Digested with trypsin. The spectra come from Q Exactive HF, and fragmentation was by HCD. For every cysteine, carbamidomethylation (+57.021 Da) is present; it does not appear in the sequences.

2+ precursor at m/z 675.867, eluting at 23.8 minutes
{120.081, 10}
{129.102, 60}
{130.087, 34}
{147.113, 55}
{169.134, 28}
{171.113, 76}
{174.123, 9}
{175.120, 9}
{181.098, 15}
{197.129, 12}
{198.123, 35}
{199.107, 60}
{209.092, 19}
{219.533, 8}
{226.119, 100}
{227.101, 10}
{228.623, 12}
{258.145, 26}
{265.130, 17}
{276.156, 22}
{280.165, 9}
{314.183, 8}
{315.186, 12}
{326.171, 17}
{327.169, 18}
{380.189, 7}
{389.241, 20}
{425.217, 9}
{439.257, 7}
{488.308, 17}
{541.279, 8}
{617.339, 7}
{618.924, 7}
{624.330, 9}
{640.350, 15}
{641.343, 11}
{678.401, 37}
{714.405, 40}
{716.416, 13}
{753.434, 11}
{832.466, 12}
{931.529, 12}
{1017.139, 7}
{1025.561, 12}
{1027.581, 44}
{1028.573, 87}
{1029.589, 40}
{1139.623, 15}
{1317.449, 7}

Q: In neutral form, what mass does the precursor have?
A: Mass (neutral) 1349.719 Da, computed as (m/z − 1.00728) × 2.

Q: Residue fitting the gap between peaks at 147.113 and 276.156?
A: A difference of 129.043 is observed; it matches glutamate (E), residue mass 129.043.

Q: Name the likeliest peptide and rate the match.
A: TPQPVNPEVLEK
Confidence: 0.99

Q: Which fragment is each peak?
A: y1-H2O 129.102; y1-NH3 130.087; y1 147.113; a2 171.113; b2-H2O 181.098; b2 199.107; y2-H2O 258.145; y2 276.156; int(PEV) 326.171; b3 327.169; y3 389.241; int(PEVL) 439.257; y4 488.308; y6 714.405

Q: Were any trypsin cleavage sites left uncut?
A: There are none.

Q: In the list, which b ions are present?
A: b2 and b3.